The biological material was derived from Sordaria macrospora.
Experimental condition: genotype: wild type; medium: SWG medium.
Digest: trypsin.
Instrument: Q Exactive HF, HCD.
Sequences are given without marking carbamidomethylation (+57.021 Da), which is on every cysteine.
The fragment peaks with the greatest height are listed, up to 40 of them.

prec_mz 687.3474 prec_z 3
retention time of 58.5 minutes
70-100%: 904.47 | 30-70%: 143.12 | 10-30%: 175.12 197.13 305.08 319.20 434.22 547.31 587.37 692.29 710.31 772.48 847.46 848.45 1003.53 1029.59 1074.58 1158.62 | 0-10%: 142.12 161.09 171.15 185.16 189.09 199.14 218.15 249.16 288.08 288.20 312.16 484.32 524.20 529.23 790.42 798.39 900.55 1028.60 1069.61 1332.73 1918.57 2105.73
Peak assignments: 218.15 y2 +AK, 319.20 y3 +T, 434.22 y4 +D, 547.31 y5 +I, 790.42 y8 +GSV, 847.46 y9 +G, 904.47 y10 +G, 1003.53 y11 +V, 1074.58 y12 +A, 189.09 b2 +TS, 524.20 b5 +GDY, 1332.73 y14-H2O, 692.29 b7-H2O, 161.09 a2
Proposed peptides:
1. TSGDYSVYLAVGGGSVIDTAK (0.99)
PTMs: none; Molecular formula: C90H142N22O33; Theoretical neutral mass: 2059.0110 Da; Mass error: +4.6 ppm; Cleavages seen: 11 of 20; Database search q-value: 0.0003; Protein match: hydroxyacid-oxoacid transhydrogenase (SMACR_00662, A0A8S8ZY61); Location: 213-233; Residues the ladder does not order: T1-S2, G3-Y5, S6-L9, G14-V16, A20-K21